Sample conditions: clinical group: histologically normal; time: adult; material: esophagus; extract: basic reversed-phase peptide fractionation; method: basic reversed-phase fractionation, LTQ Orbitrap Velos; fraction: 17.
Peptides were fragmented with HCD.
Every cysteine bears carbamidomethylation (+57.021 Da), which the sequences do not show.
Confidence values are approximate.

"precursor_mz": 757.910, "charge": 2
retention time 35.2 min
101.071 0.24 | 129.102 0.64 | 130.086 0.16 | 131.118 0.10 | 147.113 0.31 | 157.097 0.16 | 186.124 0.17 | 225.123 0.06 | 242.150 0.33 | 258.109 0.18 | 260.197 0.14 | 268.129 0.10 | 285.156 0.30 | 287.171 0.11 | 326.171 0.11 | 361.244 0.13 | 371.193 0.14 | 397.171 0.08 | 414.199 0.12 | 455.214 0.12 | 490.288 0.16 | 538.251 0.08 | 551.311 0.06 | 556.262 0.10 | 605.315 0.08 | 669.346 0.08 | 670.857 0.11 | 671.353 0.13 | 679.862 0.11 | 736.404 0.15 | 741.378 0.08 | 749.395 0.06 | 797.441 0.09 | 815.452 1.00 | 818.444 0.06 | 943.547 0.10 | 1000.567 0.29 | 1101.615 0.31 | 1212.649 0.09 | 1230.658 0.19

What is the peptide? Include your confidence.
(+43.01)-LQETGKPLDETLK
Match probability: 0.99
Not ruled out: none

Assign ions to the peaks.
y7	815.452
a1	129.102
y1	147.113
y10	1101.615
b2	285.156
y9	1000.567
imm(Q)	101.071
y11	1230.658
int(QE)	258.109
int(GK)	186.124
y1-NH3	130.086
b1	157.097
y4	490.288
y2	260.197
y3	361.244
y12-NH3++	671.353
int(PLDE)	455.214
b3	414.199
int(TGK)	287.171
y12++	679.862
int(PLD)	326.171
y12-H2O++	670.857
int(PLDET)	556.262
b2-NH3	268.129
y8	943.547
y11-H2O	1212.649
y7-H2O	797.441
y5	605.315
int(PLDETL)	669.346
b3-NH3	397.171
y10++	551.311
precursor-NH3++	749.395